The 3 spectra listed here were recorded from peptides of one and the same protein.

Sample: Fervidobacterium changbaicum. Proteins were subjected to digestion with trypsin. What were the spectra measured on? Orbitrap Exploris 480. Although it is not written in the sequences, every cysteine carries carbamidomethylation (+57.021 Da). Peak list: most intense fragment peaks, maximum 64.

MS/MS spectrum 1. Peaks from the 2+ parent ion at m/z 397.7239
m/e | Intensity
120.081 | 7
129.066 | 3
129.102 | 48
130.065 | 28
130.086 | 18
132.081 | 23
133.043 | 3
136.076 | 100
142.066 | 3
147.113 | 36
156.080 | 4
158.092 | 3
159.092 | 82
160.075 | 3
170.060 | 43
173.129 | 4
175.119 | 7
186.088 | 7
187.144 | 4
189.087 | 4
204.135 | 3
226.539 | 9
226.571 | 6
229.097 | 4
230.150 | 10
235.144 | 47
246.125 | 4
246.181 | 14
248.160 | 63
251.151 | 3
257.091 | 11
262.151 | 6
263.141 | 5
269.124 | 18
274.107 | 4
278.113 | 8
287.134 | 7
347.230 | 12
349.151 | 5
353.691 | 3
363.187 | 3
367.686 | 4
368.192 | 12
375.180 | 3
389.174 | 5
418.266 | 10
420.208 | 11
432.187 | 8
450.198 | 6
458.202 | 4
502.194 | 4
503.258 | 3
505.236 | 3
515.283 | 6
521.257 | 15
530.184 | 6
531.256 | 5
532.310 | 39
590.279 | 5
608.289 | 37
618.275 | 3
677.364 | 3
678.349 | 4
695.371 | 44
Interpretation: VYNATVK
Assignment confidence: secure, 99%
Marked peaks:
y1-H2O: 129.102
y1-NH3: 130.086
imm. Y: 136.076
y1: 147.113
a2: 235.144
y2: 246.181
b2: 263.141
internal-NAT-H2O: 269.124
internal-NAT: 287.134
y3: 347.230
internal-YNA: 349.151
y4: 418.266
internal-YNAT: 450.198
y5-NH3: 515.283
b5-H2O: 531.256
y5: 532.310
y6-H2O: 677.364
y6-NH3: 678.349
y6: 695.371
Looks chimeric with: WSTGDTK (2+), giving y2 248.160, y3 363.187, y4 420.208, b4 432.187, y5 521.257, y6 608.289

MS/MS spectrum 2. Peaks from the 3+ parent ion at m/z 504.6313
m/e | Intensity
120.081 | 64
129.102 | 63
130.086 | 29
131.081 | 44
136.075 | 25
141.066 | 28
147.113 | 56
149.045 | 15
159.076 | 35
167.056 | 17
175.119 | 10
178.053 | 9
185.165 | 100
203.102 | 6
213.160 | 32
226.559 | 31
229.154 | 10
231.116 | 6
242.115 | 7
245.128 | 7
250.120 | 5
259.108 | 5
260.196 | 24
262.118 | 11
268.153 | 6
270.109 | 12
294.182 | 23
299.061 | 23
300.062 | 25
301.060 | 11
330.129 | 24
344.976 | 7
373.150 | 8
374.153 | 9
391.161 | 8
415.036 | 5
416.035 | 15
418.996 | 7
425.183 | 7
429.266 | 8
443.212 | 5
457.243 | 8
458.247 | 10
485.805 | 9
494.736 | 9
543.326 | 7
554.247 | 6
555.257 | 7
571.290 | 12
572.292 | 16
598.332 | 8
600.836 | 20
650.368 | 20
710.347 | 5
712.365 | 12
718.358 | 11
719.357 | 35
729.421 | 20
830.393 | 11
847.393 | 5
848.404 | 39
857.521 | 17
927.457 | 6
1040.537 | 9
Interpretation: VIVDDLKNNGALIK
Assignment confidence: secure, 99%
Marked peaks:
y1-H2O: 129.102
y1-NH3: 130.086
y1: 147.113
a2: 185.165
b2: 213.160
y2: 260.196
internal-VDD: 330.129
y8++: 429.266
internal-IVDD: 443.212
y9++: 485.805
y10++: 543.326
y11++: 600.836
y12++: 650.368
y7: 729.421
y8: 857.521

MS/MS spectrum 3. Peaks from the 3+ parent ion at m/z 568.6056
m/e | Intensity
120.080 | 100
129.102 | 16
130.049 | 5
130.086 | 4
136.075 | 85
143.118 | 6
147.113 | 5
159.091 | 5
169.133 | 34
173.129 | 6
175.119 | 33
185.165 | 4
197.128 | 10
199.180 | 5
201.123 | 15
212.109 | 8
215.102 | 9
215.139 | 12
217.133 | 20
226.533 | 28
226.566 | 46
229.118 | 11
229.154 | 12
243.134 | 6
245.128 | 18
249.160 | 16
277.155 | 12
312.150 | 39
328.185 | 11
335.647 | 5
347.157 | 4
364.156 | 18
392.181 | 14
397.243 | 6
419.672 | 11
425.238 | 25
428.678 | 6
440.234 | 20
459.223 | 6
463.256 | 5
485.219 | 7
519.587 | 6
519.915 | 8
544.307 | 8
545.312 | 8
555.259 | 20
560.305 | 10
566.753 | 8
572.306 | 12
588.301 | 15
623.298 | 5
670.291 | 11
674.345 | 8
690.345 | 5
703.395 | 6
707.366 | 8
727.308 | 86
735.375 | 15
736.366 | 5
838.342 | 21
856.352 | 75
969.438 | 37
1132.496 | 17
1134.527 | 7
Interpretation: FPVDLYLEGDDQHR
Assignment confidence: secure, 99%
Marked peaks:
imm. F: 120.080
imm. Y: 136.075
internal-PV-CO: 169.133
y1: 175.119
internal-PV: 197.128
internal-DL-CO: 201.123
y3-NH3++: 212.109
internal-VD: 215.102
internal-LE-CO: 215.139
a2: 217.133
internal-DL: 229.118
internal-LE: 243.134
b2: 245.128
internal-LY-CO: 249.160
internal-LY: 277.155
internal-VDL: 328.185
y5++: 335.647
y6++: 364.156
internal-DLY: 392.181
y7-H2O++: 419.672
internal-PVDL: 425.238
y7++: 428.678
y3: 440.234
b4: 459.223
y8++: 485.219
a5: 544.307
y4: 555.259
y9++: 566.753
b5: 572.306
internal-PVDLY: 588.301
y10++: 623.298
y5: 670.291
y6: 727.308
b6: 735.375
y7-H2O: 838.342
y7: 856.352
y8: 969.438
y9: 1132.496

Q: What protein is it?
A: Isoleucine--tRNA ligase (ileS, A0ABX5QSI5).

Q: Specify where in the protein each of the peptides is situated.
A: VIVDDLKNNGALIK (366-379), FPVDLYLEGDDQHR (542-555), VYNATVK (698-704).

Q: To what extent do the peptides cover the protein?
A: 4% coverage, from 35 of 912 residues.